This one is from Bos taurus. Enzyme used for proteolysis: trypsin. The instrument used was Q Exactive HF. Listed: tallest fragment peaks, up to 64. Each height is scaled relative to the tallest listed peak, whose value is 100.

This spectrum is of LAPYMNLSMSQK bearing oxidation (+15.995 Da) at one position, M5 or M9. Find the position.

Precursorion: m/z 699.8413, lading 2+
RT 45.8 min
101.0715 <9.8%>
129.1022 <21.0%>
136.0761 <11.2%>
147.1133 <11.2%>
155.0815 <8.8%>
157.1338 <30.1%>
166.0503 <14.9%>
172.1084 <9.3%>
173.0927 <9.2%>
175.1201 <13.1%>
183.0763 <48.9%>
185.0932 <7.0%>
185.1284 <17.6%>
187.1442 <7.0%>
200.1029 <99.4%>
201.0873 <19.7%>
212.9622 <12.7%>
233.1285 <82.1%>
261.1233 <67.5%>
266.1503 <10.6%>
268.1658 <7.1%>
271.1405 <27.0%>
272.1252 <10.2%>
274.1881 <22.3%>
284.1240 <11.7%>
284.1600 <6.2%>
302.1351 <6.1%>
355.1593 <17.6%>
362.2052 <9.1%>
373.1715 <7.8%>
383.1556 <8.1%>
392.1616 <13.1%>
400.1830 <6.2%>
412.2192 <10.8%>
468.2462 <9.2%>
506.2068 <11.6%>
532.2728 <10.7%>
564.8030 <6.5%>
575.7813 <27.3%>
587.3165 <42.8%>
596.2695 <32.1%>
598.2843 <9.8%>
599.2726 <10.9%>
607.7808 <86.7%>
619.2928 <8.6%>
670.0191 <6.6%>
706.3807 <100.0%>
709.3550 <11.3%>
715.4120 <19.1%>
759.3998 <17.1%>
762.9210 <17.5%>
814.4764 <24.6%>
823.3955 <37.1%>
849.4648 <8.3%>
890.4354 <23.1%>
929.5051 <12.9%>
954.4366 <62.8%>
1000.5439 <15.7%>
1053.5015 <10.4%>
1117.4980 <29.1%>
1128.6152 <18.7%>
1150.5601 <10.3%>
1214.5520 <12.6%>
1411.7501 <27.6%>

The modification is assigned to M9: LAPYMNLSM(ox)SQK. y(5) at 596.2695, y(7) at 823.3955 and b(8) at 890.4354 will fit M9 but will not fit M5.

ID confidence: very high, 99%
Ion assignments:
101.0715	immonium Q
129.1022	y(1)-H2O
136.0761	immonium Y
147.1133	y(1)
157.1338	a(2)
185.1284	b(2)
362.2052	y(3)
392.1616	internal PYM
506.2068	internal PYMN
532.2728	y(5)-CH4SO
575.7813	y(10)-CH4SO²⁺
596.2695	y(5)
599.2726	y(10)-NH3²⁺
607.7808	y(10)²⁺
619.2928	internal PYMNL
709.3550	y(6)
759.3998	y(7)-CH4SO
823.3955	y(7)
890.4354	b(8)
954.4366	y(8)
1053.5015	y(9)-CH4SO
1117.4980	y(9)
1150.5601	y(10)-CH4SO
1214.5520	y(10)
Probably mixed in: AQAEATLPSVQADVKPSEVR [z=3] - y(1) 175.1201, b(2) 200.1029, b(3) 271.1405, y(2) 274.1881, b(4) 400.1830, y(5) 587.3165, y(6) 715.4120, y(7) 814.4764, y(8) 929.5051, y(9) 1000.5439, y(13) 1411.7501